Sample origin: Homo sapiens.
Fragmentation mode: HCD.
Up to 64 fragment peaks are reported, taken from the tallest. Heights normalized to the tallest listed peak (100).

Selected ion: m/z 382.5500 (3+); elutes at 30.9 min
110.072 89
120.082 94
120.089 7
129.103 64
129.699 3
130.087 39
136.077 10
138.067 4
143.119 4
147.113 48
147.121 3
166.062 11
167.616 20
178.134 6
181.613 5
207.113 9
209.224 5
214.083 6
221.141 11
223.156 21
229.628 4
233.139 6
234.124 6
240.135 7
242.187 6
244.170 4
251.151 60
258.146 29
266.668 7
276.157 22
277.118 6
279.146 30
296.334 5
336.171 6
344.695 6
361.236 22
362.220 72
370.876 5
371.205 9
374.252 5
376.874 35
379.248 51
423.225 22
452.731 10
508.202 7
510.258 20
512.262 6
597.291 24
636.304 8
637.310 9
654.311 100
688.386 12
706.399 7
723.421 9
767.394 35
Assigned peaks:
- 147.113: y1
- 276.157: y2
- 423.225: y3
- 510.258: y4
- 597.291: y5
- 654.311: y6
- 767.394: y7
- 452.731: y8^2+
- 242.187: b2
- 379.248: b3
- 723.421: b7
- 129.103: y1-18
- 130.087: y1-17
- 258.146: y2-18
- 636.304: y6-18
- 361.236: b3-18
- 362.220: b3-17
- 181.613: b3-17^2+
- 266.668: b5-17^2+
- 376.874: precursor-17^3+
- 223.156: int(IH-28)
- 251.151: int(IH)
- 277.118: int(FE)
- 110.072: immonium H
- 120.082: immonium F
Proposed peptide: KIHIGSSFEK
How sure: 99%
Monoisotopic mass: 1144.6241 Da | Precursor mass error: +3.6 ppm | Bond coverage: 8 of 9 | Measured neutral mass: 1144.628 Da | Order taken from the database: K1-I2